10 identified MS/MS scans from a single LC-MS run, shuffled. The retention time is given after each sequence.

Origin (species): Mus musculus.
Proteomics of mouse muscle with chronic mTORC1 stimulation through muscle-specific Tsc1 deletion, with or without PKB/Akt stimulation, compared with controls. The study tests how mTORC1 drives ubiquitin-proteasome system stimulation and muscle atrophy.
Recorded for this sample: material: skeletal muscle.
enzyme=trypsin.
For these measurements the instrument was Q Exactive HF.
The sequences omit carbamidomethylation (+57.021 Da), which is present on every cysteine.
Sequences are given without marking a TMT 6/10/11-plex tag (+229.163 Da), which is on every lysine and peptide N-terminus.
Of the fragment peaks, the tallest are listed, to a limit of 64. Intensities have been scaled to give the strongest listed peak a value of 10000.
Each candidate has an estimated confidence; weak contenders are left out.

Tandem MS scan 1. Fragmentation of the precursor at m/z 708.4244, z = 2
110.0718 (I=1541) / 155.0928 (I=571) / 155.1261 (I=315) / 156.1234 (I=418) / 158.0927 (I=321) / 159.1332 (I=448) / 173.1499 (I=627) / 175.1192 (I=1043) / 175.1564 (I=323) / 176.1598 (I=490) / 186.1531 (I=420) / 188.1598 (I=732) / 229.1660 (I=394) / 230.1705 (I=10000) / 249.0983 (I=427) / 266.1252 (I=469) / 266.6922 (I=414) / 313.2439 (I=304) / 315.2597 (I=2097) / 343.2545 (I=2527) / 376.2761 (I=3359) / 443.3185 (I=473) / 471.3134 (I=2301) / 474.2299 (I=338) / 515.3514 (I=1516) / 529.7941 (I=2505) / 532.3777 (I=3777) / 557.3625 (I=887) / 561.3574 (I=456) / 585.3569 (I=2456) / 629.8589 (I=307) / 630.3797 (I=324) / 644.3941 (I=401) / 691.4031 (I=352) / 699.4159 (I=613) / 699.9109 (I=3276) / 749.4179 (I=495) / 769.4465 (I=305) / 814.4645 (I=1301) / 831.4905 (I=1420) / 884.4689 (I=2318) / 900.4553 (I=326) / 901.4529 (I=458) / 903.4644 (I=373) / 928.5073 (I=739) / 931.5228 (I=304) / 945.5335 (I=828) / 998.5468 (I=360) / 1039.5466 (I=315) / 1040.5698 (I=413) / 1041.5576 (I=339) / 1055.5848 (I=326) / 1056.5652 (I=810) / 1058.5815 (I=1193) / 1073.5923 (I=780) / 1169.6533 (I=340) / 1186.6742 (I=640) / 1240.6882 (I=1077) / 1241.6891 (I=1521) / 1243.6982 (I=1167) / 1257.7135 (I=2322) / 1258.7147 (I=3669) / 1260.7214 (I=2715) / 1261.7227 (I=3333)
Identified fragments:
  376.28 y1
  532.38 y2
  831.49 y5
  945.53 y6
  1073.59 y7
  343.25 b1
  471.31 b2
  585.36 b3
  769.45 b5
  884.47 b6
  1040.57 b7
  515.35 y2-17
  630.38 y3-17
  814.46 y5-17
  928.51 y6-17
  1055.58 y7-18
  1056.57 y7-17
  315.26 a1
  443.32 a2
  557.36 a3
  699.42 prec-18^2+
  699.91 prec-17^2+
  230.17 cleaved tag
Matches: {"LQNPSDRK": "99%"}
Eluted at 22.2 min

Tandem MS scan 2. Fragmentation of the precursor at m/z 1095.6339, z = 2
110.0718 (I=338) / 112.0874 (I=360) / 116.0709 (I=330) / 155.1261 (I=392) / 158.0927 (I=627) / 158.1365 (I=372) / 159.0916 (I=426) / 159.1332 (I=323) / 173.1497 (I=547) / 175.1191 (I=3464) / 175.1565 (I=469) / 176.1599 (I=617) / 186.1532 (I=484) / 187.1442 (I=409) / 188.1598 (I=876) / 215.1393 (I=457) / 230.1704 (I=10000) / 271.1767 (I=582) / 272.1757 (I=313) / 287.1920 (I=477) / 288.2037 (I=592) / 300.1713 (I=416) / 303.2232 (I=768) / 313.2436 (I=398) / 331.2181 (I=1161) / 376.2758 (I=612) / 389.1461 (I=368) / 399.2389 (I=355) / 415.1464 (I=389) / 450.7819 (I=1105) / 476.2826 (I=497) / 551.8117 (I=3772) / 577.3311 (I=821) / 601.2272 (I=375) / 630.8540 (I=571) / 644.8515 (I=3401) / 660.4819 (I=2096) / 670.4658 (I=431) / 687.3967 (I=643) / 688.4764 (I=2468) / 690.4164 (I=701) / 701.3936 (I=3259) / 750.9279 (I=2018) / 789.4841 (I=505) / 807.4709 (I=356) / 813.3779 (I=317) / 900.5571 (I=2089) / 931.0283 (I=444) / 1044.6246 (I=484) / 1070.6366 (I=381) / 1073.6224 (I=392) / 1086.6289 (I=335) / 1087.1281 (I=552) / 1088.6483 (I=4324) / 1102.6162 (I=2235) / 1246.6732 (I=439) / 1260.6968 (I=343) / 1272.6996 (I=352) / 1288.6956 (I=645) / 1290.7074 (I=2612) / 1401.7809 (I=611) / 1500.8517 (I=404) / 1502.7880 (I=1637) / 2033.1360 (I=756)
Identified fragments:
  175.12 y1
  288.20 y2
  476.28 y4
  577.33 y5
  690.42 y6
  789.48 y7
  1088.65 y9
  1290.71 y11
  1502.79 y13
  331.22 b1
  688.48 b2
  900.56 b4
  1102.62 b6
  1288.70 b7
  644.85 b7^2+
  1401.78 b8
  701.39 b8^2+
  1500.85 b9
  750.93 b9^2+
  807.47 b10^2+
  158.09 y1-17
  271.18 y2-17
  1070.64 y9-18
  1272.70 y11-18
  670.47 b2-18
  303.22 a1
  660.48 a2
  1260.70 a7
  1086.63 prec-18^2+
  1087.13 prec-17^2+
  187.14 internal-IT-28
  215.14 internal-IT
  272.18 internal-WI-28
  300.17 internal-WI
  389.15 internal-SDW
  399.24 internal-WIV
  415.15 internal-PDSD
  601.23 internal-PDSDW
  112.09 imm R-17
  159.09 imm W
  230.17 cleaved tag
Matches: {"TKPDSDWIVITSTLR": "99%"}
Eluted at 67.9 min

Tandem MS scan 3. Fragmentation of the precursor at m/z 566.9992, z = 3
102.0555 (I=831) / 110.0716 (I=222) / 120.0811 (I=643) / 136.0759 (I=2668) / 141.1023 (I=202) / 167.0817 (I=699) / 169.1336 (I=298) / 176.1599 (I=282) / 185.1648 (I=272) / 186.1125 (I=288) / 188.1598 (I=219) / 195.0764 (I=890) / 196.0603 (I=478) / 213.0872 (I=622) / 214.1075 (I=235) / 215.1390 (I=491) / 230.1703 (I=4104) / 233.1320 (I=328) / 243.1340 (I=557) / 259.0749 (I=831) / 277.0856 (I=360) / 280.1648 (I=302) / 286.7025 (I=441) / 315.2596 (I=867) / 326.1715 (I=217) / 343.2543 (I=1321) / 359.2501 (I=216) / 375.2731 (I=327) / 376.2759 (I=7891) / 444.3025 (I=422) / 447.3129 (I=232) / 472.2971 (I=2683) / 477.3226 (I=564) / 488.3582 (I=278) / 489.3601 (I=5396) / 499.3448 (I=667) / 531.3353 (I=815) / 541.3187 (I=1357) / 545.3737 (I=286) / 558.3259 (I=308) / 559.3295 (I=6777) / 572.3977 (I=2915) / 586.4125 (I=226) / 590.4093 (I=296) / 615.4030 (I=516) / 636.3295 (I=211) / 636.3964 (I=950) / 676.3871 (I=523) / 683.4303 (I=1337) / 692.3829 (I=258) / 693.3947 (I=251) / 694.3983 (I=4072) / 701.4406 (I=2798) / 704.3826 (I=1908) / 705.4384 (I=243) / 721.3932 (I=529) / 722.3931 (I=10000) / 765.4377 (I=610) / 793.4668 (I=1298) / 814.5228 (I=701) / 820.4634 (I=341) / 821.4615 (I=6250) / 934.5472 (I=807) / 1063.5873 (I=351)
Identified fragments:
  376.28 y1
  489.36 y2
  636.40 y3
  765.44 y4
  343.25 b1
  472.30 b2
  559.33 b3
  722.39 b4
  821.46 b5
  934.55 b6
  1063.59 b7
  359.25 y1-17
  572.40 y3-64
  701.44 y4-64
  814.52 y5-64
  541.32 b3-18
  704.38 b4-18
  315.26 a1
  444.30 a2
  531.34 a3
  694.40 a4
  793.47 a5
  215.14 internal-IE-28
  243.13 internal-IE
  259.07 internal-EM(ox)-18
  277.09 internal-EM(ox)
  102.06 imm E
  136.08 imm Y
  230.17 cleaved tag
Matches: {"IESYVIEM(ox)LK": "99%"}
Eluted at 79.9 min

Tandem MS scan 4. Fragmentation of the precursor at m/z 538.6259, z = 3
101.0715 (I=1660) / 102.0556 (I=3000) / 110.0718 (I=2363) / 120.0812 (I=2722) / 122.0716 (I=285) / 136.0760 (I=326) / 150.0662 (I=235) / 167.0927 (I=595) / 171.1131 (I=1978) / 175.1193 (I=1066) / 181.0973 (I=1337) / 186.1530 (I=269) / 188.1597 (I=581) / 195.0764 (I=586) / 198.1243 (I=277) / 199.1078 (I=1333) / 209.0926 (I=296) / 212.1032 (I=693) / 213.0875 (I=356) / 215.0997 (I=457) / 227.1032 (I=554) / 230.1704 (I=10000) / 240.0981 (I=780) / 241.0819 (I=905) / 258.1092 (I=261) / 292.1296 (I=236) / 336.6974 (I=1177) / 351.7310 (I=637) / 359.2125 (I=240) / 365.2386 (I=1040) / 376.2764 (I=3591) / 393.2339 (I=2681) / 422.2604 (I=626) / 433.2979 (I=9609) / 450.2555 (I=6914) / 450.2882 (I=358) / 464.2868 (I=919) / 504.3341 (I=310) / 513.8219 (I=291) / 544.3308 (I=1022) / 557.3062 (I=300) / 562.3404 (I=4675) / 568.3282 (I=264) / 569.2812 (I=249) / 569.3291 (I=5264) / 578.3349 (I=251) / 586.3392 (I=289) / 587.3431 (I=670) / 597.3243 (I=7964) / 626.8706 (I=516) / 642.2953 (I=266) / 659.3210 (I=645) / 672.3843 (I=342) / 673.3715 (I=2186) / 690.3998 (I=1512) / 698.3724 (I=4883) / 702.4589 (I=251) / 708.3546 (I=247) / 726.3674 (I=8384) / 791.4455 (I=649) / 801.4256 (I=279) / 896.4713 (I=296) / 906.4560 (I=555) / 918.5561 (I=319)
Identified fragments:
  376.28 y1
  433.30 y2
  562.34 y3
  690.40 y4
  791.45 y5
  393.23 b1
  450.26 b2
  597.32 b3
  726.37 b4
  544.33 y3-18
  672.38 y4-18
  673.37 y4-17
  336.70 y4-18^2+
  708.35 b4-18
  906.46 b6-18
  365.24 a1
  422.26 a2
  569.33 a3
  698.37 a4
  171.11 internal-PT-28
  181.10 internal-PT-18
  199.11 internal-PT
  209.09 internal-EP-18
  227.10 internal-EP
  240.10 internal-QE-18
  258.11 internal-QE
  101.07 imm Q
  102.06 imm E
  120.08 imm F
  136.08 imm Y
  230.17 cleaved tag
Matches: {"YGFEPTQEGK": "99%"}
Eluted at 43.6 min

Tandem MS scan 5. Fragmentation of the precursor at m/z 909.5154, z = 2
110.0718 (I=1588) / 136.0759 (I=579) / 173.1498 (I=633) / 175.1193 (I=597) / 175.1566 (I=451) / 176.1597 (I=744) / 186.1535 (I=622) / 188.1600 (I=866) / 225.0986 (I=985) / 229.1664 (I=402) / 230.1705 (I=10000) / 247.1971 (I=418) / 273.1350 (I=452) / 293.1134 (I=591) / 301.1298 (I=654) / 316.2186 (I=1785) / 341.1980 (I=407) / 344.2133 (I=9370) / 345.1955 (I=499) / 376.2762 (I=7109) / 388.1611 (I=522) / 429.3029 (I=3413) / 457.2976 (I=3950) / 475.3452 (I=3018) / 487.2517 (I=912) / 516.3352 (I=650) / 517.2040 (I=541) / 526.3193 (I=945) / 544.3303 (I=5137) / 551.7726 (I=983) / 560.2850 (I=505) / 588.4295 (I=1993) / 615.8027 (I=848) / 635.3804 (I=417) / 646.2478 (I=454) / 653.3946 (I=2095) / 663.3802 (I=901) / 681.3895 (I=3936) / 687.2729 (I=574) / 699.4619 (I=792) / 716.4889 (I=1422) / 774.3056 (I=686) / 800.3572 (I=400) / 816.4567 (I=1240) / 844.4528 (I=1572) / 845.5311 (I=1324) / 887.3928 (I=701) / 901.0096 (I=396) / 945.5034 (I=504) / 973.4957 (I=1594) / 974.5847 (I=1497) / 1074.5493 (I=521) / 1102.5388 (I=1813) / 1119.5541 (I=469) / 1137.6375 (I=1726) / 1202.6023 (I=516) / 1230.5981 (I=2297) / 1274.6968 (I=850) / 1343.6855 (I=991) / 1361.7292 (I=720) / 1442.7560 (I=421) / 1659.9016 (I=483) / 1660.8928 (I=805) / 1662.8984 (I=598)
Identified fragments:
  376.28 y1
  475.35 y2
  588.43 y3
  716.49 y4
  845.53 y5
  1137.64 y7
  1274.70 y8
  1361.73 y9
  344.21 b1
  457.30 b2
  544.33 b3
  681.39 b4
  844.45 b5
  973.50 b6
  487.25 b6^2+
  1102.54 b7
  551.77 b7^2+
  1230.60 b8
  615.80 b8^2+
  1343.69 b9
  1442.76 b10
  699.46 y4-17
  526.32 b3-18
  663.38 b4-18
  316.22 a1
  429.30 a2
  516.34 a3
  653.39 a4
  816.46 a5
  945.50 a6
  1074.55 a7
  1202.60 a8
  225.10 internal-SH
  273.14 internal-HY-28
  293.11 internal-YE
  301.13 internal-HY
  388.16 internal-SHY
  517.20 internal-SHYE
  110.07 imm H
  136.08 imm Y
  230.17 cleaved tag
Matches: {"NISHYEEQLVK": "99%"}
Eluted at 46.6 min

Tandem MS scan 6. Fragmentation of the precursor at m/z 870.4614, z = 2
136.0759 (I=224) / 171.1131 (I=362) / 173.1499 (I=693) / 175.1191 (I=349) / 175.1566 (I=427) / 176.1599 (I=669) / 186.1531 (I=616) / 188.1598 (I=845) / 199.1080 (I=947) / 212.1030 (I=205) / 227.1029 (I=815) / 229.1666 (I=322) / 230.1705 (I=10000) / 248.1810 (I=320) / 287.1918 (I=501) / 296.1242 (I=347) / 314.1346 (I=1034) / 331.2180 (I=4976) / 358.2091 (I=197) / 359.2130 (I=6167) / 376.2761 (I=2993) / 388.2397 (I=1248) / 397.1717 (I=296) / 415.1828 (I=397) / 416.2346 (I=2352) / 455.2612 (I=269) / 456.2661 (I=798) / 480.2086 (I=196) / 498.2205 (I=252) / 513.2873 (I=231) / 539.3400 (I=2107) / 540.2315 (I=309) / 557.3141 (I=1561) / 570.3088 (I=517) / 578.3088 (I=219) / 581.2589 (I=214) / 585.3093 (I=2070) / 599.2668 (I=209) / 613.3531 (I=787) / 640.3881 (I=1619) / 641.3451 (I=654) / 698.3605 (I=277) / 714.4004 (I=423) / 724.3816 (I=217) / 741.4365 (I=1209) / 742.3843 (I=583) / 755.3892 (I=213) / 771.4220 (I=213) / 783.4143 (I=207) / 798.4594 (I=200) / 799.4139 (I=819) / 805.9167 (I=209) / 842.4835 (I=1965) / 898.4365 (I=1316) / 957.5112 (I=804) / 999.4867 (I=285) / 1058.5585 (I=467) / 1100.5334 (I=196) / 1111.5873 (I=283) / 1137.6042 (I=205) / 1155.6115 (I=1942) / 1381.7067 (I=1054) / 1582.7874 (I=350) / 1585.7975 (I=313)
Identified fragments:
  376.28 y1
  539.34 y2
  640.39 y3
  741.44 y4
  842.48 y5
  957.51 y6
  1058.56 y7
  1155.61 y8
  578.31 y8^2+
  1381.71 y10
  359.21 b1
  456.27 b2
  585.31 b3
  783.41 b5
  898.44 b6
  999.49 b7
  1100.53 b8
  1137.60 y8-18
  331.22 a1
  557.31 a3
  171.11 internal-PT-28
  199.11 internal-PT
  227.10 internal-PE
  296.12 internal-PTD-18
  314.13 internal-PTD
  415.18 internal-PTDT
  540.23 internal-PEPTD
  136.08 imm Y
  230.17 cleaved tag
Matches: {"EPEPTDTTTYK": "99%"}
Eluted at 33.4 min

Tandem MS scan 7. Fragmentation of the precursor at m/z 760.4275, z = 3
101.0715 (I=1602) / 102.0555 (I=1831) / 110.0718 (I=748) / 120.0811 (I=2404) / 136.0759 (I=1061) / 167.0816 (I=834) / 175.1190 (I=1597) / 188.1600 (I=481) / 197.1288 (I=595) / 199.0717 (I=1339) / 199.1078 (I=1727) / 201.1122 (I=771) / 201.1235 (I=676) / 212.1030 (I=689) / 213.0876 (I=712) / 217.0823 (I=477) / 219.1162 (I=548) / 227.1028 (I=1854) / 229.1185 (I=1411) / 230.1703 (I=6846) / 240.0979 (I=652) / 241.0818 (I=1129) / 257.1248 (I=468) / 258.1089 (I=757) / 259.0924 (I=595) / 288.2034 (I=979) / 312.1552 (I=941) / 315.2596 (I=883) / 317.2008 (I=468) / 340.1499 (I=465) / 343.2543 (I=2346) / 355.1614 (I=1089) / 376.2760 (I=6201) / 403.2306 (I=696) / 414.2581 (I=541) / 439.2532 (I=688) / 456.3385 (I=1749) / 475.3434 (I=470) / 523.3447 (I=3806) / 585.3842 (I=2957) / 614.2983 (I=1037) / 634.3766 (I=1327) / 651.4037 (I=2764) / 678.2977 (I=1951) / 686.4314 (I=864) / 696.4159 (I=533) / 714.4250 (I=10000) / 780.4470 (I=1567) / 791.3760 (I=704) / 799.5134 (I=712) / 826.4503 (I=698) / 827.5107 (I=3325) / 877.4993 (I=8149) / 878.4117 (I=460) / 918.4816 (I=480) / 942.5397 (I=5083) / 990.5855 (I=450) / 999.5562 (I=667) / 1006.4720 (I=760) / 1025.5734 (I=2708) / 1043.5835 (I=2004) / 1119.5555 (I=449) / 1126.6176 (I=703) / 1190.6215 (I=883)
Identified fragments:
  376.28 y1
  523.34 y2
  651.40 y3
  780.45 y4
  877.50 y5
  439.25 y5^2+
  990.59 y6
  343.25 b1
  456.34 b2
  585.38 b3
  714.43 b4
  827.51 b5
  942.54 b6
  1043.58 b7
  1190.62 b8
  634.38 y3-17
  696.42 b4-18
  1025.57 b7-18
  1126.62 b8-64
  315.26 a1
  686.43 a4
  799.51 a5
  199.07 internal-DT-18
  199.11 internal-PE-28
  201.12 internal-ID-28
  217.08 internal-DT
  227.10 internal-PE
  229.12 internal-ID
  240.10 internal-EQ-18
  241.08 internal-EE-18
  258.11 internal-EQ
  259.09 internal-EE
  355.16 internal-PEQ
  101.07 imm Q
  102.06 imm E
  120.08 imm F
  230.17 cleaved tag
Matches: {"ILEEIDTM(ox)VLPEQFK": "99%"}
Eluted at 89.1 min

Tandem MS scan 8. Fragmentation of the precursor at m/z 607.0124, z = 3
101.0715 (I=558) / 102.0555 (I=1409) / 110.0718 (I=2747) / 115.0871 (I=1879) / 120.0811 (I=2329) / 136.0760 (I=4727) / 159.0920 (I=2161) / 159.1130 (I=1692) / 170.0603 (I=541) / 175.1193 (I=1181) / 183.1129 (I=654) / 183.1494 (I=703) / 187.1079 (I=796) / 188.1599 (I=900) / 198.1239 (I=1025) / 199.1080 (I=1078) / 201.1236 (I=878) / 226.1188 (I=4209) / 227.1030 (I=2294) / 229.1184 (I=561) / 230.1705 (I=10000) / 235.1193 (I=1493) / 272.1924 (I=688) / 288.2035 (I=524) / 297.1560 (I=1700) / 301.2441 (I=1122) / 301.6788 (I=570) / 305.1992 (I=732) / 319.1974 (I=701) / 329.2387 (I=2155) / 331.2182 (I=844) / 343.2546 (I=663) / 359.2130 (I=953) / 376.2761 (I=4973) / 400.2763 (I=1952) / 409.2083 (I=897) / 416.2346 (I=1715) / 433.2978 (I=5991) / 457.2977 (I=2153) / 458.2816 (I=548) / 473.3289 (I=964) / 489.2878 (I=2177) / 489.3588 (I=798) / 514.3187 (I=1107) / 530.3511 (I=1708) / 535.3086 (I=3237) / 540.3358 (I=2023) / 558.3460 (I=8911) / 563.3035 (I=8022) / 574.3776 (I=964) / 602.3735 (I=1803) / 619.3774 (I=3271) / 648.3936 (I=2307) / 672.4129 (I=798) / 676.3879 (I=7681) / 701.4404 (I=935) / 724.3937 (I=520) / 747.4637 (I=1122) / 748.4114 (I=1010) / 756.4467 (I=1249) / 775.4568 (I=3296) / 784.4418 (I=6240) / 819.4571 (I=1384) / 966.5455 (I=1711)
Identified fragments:
  376.28 y1
  433.30 y2
  619.38 y3
  819.46 y5
  359.21 b1
  416.23 b2
  563.30 b3
  676.39 b4
  775.46 b5
  301.68 y3-17^2+
  331.22 a1
  535.31 a3
  648.39 a4
  747.46 a5
  297.16 internal-PQA
  101.07 imm Q
  102.06 imm E
  120.08 imm F
  159.09 imm W
  230.17 cleaved tag
Matches: {"EGFLVPQAEWGK": "99%"}
Eluted at 73.7 min

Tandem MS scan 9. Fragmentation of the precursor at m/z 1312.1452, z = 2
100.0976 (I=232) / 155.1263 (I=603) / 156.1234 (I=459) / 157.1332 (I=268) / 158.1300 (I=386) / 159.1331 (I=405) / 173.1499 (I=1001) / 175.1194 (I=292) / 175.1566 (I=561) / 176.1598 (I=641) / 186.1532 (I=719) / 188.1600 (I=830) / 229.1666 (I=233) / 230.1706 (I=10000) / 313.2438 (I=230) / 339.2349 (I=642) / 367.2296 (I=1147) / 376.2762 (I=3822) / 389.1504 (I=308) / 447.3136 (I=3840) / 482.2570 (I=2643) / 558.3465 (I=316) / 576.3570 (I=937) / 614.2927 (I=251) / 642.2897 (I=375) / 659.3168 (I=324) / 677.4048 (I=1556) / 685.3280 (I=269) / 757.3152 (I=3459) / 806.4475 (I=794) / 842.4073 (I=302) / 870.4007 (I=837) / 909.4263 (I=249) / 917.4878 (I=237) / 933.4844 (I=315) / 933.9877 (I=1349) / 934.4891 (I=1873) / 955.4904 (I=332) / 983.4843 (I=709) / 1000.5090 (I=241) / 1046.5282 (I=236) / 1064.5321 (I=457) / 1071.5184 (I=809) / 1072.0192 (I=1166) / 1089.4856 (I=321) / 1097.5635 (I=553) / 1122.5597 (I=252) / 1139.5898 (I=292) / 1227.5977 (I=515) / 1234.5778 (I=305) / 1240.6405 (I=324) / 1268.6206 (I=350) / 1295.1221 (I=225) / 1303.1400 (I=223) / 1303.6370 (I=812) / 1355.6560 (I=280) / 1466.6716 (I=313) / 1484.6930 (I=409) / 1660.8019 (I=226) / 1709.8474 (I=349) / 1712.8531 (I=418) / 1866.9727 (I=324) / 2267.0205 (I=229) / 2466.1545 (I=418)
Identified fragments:
  376.28 y1
  447.31 y2
  576.36 y3
  677.40 y4
  806.45 y5
  1064.53 y7
  1227.60 y8
  1355.66 y9
  1484.69 y10
  1866.97 y13
  933.99 y13^2+
  1071.52 y15^2+
  367.23 b1
  482.26 b2
  642.29 b3
  757.32 b4
  870.40 b5
  983.48 b6
  1139.59 b7
  1268.62 b8
  909.43 b12^2+
  558.35 y3-18
  917.49 y6-18
  1046.53 y7-18
  1122.56 b7-17
  339.23 a1
  842.41 a5
  955.49 a6
  1240.64 a8
  1303.14 prec-18^2+
  1303.64 prec-17^2+
  389.15 internal-CDL
  230.17 cleaved tag
  934.49 y13^2+ isotope
  1072.02 y15^2+ isotope
Matches: {"HDCDLLREQYEEETEAK": "99%"}
Eluted at 42.3 min

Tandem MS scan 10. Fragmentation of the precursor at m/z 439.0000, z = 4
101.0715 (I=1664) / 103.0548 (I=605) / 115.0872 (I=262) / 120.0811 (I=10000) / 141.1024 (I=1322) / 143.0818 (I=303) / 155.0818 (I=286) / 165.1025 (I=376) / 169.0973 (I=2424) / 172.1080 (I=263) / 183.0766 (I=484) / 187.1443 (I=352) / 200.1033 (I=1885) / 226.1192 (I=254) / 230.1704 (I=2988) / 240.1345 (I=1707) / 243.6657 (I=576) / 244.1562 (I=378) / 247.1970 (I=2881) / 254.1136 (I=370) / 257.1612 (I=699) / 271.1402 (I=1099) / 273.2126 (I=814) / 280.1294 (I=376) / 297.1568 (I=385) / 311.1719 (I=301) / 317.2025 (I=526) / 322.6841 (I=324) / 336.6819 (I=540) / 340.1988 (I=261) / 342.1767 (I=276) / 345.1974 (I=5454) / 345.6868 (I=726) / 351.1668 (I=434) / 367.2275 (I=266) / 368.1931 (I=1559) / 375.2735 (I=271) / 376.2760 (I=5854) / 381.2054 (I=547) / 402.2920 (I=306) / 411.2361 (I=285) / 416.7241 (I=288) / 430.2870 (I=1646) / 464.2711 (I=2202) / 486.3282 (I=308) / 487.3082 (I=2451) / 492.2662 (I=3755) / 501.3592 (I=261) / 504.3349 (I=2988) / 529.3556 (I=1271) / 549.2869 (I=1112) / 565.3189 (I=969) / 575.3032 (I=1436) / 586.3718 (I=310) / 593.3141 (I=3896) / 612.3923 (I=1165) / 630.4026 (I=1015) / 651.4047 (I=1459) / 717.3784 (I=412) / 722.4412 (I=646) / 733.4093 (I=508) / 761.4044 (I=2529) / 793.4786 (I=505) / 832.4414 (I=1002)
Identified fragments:
  376.28 y1
  504.33 y2
  651.40 y3
  722.44 y4
  793.48 y5
  345.20 b1
  492.27 b2
  593.31 b3
  761.40 b5
  832.44 b6
  486.33 y2-18
  487.31 y2-17
  244.16 y2-17^2+
  575.30 b3-18
  317.20 a1
  464.27 a2
  565.32 a3
  733.41 a5
  115.09 internal-AA-28
  141.10 internal-PA-28
  143.08 internal-AA
  169.10 internal-PA
  172.11 internal-AQ-28
  200.10 internal-AQ
  240.13 internal-PAA
  271.14 internal-AAQ
  342.18 internal-AAQA
  368.19 internal-PAAQ
  101.07 imm Q
  120.08 imm F
  230.17 cleaved tag
Matches: {"DFTPAAQAAFQK": "99%"}
Eluted at 57.3 min